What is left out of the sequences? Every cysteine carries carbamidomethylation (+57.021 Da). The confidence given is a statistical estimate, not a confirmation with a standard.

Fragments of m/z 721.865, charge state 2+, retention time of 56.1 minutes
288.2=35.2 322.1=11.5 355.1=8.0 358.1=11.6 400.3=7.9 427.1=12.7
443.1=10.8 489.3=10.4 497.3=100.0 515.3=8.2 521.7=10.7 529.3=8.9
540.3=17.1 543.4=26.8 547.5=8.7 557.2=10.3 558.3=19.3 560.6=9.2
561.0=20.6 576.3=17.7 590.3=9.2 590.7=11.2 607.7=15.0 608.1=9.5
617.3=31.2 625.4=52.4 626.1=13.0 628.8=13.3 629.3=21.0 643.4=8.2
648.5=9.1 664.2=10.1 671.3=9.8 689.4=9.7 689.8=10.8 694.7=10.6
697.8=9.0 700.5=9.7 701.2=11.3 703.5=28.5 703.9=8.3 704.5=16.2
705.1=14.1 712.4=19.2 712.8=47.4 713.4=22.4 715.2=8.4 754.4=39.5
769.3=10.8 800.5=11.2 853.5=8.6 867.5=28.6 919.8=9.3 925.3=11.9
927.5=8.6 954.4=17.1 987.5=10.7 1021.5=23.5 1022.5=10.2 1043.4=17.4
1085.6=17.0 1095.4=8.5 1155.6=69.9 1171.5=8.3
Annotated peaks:
358.1 → b3
400.3 → y3
489.3 → b4
497.3 → y4
543.4 → y9(2+)
558.3 → b5-H2O
576.3 → b5
625.4 → y5
671.3 → b6-H2O
689.4 → b6
712.8 → precursor-H2O(2+)
754.4 → y6
867.5 → y7
954.4 → y8
1043.4 → b9
1085.6 → y9
1171.5 → b10
Possible identities:
1) DIEMSLEKPQPR | 99%
PTMs: none
Matched intensity: 40%
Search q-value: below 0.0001
Organism: Prymnesium parvum
Precursor neutral mass: 1441.715 Da
Stretches of unproven order: D1-E3, P11-R12

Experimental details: The material is from Prymnesium parvum. The sample was digested using trypsin. Acquired on Orbitrap Fusion with CID. MS2 resolution: low (0.5 m/z tolerance).